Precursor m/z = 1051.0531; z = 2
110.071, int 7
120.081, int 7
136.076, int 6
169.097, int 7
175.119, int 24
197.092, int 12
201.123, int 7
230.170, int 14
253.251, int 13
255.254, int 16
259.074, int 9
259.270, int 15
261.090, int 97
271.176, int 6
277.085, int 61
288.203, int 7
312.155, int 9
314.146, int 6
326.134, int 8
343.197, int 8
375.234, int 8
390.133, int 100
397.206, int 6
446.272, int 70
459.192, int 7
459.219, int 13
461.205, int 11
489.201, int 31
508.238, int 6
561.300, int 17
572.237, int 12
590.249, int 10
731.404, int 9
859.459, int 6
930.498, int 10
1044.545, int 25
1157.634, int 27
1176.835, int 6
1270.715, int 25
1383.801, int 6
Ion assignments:
- y1, 175.119
- y2, 288.203
- y3, 375.234
- y4, 446.272
- y5, 561.300
- y7, 731.404
- y8, 859.459
- y9, 930.498
- y10, 1044.545
- y11, 1157.634
- y12, 1270.715
- y13, 1383.801
- b2, 261.090
- b3, 390.133
- b4, 489.201
- b5, 590.249
- y2-NH3, 271.176
- b2-CH4SO, 197.092
- b3-CH4SO, 326.134
- b5-H2O, 572.237
- a4, 461.205
- internal VT, 201.123
- internal M(+15.99)E-H2O, 259.074
- internal M(+15.99)E, 277.085
- internal NAQ, 314.146
- internal TQI, 343.197
Possible peptides:
  (+42.01)-AM(+15.99)EVTQILLNAQAVDASLR (prob. 0.99)
Mods: acetylation on the N-terminus and oxidation on M2
Chemical formula: C89H153N25O31S
Calculated monoisotopic mass: 2100.0885 Da
Precursor mass error: +1.5 ppm
Matched intensity: 82%
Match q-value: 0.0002
Source protein: Importin subunit beta-1 (KIW84_070679, A0A9D4ZUS0)
Residues: 2-20
Measured neutral mass: 2100.092 Da
Residues the ladder does not order: A1-M2, A13-V14

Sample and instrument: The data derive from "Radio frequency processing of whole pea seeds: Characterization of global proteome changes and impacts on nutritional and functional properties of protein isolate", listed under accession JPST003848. Material from Lathyrus oleraceus subsp. oleraceus was analysed. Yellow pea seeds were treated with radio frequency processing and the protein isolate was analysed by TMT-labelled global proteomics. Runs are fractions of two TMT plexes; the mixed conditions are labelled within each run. The peptides come from proteins digested with trypsin. Which instrument? Q Exactive.